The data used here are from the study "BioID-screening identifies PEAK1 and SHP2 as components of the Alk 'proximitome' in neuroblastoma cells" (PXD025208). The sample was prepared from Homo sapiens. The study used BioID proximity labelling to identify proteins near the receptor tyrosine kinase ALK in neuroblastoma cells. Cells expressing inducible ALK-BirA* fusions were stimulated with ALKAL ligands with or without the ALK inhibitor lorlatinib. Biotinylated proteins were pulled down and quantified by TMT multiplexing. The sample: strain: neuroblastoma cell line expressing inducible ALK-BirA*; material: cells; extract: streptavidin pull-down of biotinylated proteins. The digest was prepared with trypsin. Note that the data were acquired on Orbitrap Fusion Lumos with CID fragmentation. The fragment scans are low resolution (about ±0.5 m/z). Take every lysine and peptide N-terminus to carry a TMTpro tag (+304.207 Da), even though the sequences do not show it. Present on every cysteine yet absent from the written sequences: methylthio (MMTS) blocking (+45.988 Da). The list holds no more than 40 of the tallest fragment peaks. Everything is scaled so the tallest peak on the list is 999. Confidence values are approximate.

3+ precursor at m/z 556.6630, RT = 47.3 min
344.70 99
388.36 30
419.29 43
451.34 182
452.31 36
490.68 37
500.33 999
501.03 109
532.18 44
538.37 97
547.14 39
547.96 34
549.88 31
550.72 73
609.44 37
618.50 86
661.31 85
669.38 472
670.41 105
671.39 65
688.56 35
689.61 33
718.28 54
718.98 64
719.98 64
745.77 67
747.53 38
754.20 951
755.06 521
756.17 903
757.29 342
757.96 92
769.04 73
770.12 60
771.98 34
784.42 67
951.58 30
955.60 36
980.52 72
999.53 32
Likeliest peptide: NIRPVDMSK, confident
PTMs: only the fixed ones
Molecular formula: C60[13C]14H128N16[15N]4O20S
Share of listed intensity explained: 35%
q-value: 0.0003
Source protein: EH domain-binding protein 1 (EHBP1, Q8NDI1)
Position in protein: 344-352
Residues whose order the peaks leave open: I2-R3, P4-V5
Peak annotations:
451.34 → y1
538.37 → y2
669.38 → y3
784.42 → y4
980.52 → y6
490.68 → y6++
419.29 → b1
688.56 → b3
344.70 → b3++
999.53 → b6
500.33 → b6++
609.44 → b8++
452.31 → y1 13C